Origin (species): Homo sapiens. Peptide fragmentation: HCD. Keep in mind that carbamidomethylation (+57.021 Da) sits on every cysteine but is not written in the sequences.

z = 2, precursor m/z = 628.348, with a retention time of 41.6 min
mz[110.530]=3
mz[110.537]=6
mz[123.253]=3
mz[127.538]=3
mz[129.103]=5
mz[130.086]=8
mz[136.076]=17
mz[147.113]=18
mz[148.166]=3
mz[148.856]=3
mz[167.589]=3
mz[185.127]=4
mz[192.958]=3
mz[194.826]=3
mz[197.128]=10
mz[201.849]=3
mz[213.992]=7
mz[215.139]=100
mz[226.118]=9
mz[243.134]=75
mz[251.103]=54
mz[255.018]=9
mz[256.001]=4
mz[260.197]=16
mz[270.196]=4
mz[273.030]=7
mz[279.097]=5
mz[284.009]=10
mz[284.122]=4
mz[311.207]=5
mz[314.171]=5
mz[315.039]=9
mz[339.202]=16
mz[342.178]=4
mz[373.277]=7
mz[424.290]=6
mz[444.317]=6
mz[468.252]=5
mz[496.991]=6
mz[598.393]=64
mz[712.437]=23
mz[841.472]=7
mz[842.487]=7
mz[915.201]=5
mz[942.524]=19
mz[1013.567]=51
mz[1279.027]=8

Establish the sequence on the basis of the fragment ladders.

The precursor ion at m/z 628.348 carries charge 2+, so its neutral mass is 1254.681 Da.

y ladder as read from the C-terminus, with water plus a proton (19.018) as the base:
y1 147.113: +128.095 = K
y2 260.197: +113.084 = L/I
y3 373.277: +113.080 = L/I
y4 444.317: +71.040 = A
y6 598.393: +154.076 = a mass that would fit G + P
y7 712.437: +114.044 = N
y8 841.472: +129.035 = E
y9 942.524: +101.052 = T
y10 1013.567: +71.043 = A
MH+ exceeds the last y ion by 242.12, corresponding to a mass that would fit E + L/I, or K + N

b ladder as read from the N-terminus, with a proton (1.007) as the base:
b2 243.134: +242.127 = a mass that would fit E + L/I, or K + N
b3 314.171: +71.037 = A

Together the steps give <242.127>ATEN<154.076>ALLK, with each open stretch written as its mass. L = Leu or Ile.

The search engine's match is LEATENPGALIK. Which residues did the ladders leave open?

242.127: LE, 242.127 by calculation
154.076: PG, 154.074 by calculation
The peptide's calculated mass is 1254.682 Da.

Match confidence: high, 99%
Peak assignments:
mz,ion
215.14,a2
243.13,b2
598.39,y6
1013.57,y10
712.44,y7
942.52,y9
147.11,y1
339.20,internal PGAL
260.20,y2
226.12,internal PGA
130.09,y1-NH3
841.47,y8
373.28,y3
444.32,y4
314.17,b3
129.10,y1-H2O
185.13,internal AL